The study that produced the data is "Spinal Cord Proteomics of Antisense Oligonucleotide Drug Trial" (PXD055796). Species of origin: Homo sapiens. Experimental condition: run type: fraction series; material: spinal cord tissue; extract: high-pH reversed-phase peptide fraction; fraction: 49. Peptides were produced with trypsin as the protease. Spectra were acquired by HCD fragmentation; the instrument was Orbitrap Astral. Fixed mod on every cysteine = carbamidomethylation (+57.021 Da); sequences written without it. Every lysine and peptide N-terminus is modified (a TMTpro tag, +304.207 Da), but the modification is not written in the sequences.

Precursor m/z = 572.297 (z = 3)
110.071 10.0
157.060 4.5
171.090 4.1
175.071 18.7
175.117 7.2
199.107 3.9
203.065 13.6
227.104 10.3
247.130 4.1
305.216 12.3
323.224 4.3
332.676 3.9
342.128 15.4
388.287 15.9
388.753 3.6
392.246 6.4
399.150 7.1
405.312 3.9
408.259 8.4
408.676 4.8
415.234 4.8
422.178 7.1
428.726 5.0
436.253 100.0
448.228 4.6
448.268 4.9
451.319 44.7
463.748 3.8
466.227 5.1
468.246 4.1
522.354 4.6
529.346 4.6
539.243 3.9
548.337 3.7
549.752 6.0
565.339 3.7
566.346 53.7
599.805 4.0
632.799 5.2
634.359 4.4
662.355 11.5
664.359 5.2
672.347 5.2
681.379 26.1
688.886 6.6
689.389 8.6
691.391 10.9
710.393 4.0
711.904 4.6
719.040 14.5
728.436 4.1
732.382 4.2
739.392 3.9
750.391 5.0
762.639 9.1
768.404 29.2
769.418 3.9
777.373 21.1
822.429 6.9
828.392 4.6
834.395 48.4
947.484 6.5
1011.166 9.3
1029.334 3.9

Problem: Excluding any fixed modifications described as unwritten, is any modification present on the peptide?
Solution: No, none.

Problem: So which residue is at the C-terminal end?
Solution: K (lysine).

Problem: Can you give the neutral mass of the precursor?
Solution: Result 1713.869 Da; calc: (m/z − 1.00728) × 3.

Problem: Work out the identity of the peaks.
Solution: 175.071 (int SD-CO), 199.107 (int PE-CO), 203.065 (int SD), 227.104 (int PE), 305.216 (tag ion), 332.676 (y3-NH3²⁺), 342.128 (int PED), 399.150 (int PEDG), 408.259 (a1), 436.253 (b1), 451.319 (y1), 548.337 (y2-H2O), 566.346 (y2), 634.359 (a3), 662.355 (b3), 664.359 (y3-NH3), 681.379 (y3), 750.391 (y4-H2O), 768.404 (y4), 777.373 (b4), 834.395 (b5), 947.484 (b6)

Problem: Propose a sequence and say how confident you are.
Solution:
1. MPEDGLSDDK: 99%